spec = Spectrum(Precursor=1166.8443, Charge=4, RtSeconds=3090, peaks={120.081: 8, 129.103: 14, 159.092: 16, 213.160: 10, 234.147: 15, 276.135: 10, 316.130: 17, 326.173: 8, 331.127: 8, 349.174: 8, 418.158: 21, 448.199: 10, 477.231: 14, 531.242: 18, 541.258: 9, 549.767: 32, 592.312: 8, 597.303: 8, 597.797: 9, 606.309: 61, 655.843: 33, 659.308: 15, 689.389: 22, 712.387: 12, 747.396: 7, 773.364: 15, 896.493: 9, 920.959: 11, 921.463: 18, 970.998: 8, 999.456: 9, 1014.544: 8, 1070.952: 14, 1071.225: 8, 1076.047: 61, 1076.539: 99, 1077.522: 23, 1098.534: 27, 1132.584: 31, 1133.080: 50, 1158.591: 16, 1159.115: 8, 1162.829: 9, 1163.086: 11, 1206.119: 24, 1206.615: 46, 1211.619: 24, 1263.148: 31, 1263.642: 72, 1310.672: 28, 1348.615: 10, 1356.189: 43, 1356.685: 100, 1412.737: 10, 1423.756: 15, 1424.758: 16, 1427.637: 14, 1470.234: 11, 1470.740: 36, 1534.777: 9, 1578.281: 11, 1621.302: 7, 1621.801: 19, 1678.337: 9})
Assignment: WETGGKNPEVLVISSQDIWNFLPDEELAYRYPLDLVQDSK
Posterior probability: 0.99
Modifications: none
Calculated monoisotopic mass: 4663.3122 Da
Precursor mass error: +7.7 ppm
Bonds covered: 20 of 39
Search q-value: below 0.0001
Source protein: Outer-membrane lipoprotein carrier protein (DVU_1668, Q72BG8)
Observed mass: 4663.348 Da
Assignments:
234.147  y2 +SK
349.174  y3 +D
477.231  y4 +Q
689.389  y6 +LV
1014.544  y9 +PLD
1076.047  y18++
1132.584  y19++ +L
1206.119  y20++ +F
1263.148  y21++ +N
1356.189  y22++ +W
1412.737  y23++ +I
1470.234  y24++ +D
1621.302  y27++ +SSQ
316.130  b2 +WE
659.308  b6
773.364  b7 +N
999.456  b9 +PE
1098.534  b10 +V
549.767  b10++
1211.619  b11 +L
606.309  b11++
1310.672  b12 +V
655.843  b12++
1423.756  b13 +I
712.387  b13++
920.959  b17++
129.103  y1-H2O
541.258  b10-NH3++
597.303  b11-H2O++
597.797  b11-NH3++
747.396  b14-NH3++
213.160  int(VL)
326.173  int(PEV)
331.127  int(SQD)
418.158  int(SSQD)
448.199  int(WNF)
120.081  immonium F
159.092  immonium W
921.463  b17++ iso1
1076.539  y18++ iso1
1133.080  y19++ iso1
1206.615  y20++ iso1
1263.642  y21++ iso1
1356.685  y22++ iso1
1424.758  b13 iso1
1470.740  y24++ iso1
1621.801  y27++ iso1

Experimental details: Species listed for the study: Nitratidesulfovibrio vulgaris str. Hildenborough and Methanococcus maripaludis S2. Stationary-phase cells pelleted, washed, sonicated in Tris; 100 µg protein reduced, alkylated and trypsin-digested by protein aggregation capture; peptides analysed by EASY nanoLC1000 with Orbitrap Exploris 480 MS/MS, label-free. Sample conditions: material: whole cells; medium: CCMA medium, anaerobic, 37 °C; time: stationary phase. Digestion protease: trypsin. Mass spectrometer Orbitrap Exploris 480, fragmentation HCD.